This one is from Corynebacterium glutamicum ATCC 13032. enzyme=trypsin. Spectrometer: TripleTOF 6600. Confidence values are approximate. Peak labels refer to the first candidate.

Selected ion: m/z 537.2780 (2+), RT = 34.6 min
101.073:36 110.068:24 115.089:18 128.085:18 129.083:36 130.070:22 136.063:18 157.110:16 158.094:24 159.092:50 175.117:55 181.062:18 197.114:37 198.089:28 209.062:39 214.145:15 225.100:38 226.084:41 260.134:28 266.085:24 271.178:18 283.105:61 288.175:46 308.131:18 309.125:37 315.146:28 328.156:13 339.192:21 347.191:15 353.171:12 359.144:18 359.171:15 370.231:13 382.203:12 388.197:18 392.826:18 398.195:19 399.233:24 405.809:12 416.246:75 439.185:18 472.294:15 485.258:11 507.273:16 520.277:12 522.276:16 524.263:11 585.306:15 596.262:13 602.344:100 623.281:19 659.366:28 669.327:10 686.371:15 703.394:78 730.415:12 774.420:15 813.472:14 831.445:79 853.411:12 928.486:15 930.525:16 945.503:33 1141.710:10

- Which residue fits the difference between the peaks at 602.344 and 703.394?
  The separation is 101.050, consistent with threonine (T) at residue mass 101.048.

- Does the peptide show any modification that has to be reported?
  No, none.

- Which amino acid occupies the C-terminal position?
  It is arginine (R).

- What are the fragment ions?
  y(1) +R = 175.117; y(4) +WQL = 602.344; y(5) +T = 703.394; y(6) +A = 774.420; y(7) +G = 831.445; y(8) +N = 945.503; y(1)-H2O = 157.110; y(1)-NH3 = 158.094; y(2)-NH3 = 271.178; y(3)-NH3 = 399.233; y(4)-NH3 = 585.306; y(5)-NH3 = 686.371; b(2)-H2O = 225.100; b(2)-NH3 = 226.084; b(3)-NH3 = 283.105; a(1) = 101.073; internal-WQ = 315.146; internal-ATW = 359.171; Imm-W = 159.092

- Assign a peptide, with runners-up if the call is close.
    QNGATWQLR, probability 99%

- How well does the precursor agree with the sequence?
  Theory gives m/z 537.2780; the error is then +0.1 ppm.

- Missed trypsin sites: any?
  No missed cleavages.

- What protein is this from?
  Glutamate--cysteine ligase (Cgl0186, Q8NTW6), residues 442 to 450.